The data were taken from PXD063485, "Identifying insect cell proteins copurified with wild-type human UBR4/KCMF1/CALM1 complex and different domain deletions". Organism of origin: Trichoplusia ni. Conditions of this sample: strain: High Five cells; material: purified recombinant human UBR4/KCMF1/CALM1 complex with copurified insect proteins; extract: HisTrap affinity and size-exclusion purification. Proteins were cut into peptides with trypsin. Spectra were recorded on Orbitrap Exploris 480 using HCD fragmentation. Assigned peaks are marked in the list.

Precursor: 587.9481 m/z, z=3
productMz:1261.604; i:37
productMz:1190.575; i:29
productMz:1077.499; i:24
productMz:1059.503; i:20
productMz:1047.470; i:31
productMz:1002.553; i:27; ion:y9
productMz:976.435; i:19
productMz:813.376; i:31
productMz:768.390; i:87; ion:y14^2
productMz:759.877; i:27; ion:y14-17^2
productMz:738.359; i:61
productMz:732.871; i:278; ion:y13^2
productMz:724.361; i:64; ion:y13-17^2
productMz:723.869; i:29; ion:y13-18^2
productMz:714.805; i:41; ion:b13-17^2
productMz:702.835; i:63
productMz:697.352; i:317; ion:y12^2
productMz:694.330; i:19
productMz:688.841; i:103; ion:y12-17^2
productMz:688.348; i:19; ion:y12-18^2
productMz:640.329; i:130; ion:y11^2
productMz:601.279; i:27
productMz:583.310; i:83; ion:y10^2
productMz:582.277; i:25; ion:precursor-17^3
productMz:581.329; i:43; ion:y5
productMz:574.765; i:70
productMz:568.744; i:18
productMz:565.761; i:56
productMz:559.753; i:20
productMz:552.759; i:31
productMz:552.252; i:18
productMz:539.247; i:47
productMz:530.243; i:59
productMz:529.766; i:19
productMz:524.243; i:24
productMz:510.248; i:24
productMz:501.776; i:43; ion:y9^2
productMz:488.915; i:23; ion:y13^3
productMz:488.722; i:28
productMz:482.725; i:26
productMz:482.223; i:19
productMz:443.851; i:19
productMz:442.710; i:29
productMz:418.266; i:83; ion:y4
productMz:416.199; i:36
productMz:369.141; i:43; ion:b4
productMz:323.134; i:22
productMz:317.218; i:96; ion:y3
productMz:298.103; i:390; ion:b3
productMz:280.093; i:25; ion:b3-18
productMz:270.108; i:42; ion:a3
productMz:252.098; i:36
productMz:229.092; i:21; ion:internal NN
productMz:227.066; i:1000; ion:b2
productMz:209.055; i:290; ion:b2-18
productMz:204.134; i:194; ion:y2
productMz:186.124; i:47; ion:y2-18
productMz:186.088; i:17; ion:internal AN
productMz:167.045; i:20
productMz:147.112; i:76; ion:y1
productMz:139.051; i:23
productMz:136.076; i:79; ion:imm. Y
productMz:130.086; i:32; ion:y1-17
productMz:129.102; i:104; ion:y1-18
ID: [Glu->pyro-Glu]-EDAANNYARGHYTIGK - medium
Observed mass: 1760.822 Da